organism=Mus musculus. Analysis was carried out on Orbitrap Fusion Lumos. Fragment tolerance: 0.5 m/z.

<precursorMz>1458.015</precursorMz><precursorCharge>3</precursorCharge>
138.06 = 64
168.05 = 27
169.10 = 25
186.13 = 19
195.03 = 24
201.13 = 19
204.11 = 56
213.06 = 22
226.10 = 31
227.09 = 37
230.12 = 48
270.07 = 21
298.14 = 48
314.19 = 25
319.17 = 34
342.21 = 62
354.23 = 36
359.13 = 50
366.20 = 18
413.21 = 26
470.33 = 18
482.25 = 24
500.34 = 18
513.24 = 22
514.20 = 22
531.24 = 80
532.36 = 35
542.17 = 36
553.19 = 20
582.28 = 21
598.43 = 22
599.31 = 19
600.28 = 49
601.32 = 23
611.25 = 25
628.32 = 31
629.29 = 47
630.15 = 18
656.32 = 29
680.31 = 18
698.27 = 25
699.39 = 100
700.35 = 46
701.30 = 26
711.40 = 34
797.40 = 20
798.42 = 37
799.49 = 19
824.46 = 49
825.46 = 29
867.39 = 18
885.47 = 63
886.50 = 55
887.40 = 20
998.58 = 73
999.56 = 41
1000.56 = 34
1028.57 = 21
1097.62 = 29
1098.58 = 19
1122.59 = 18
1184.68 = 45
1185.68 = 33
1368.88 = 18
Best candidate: unknown
Observed mass: 4371.023 Da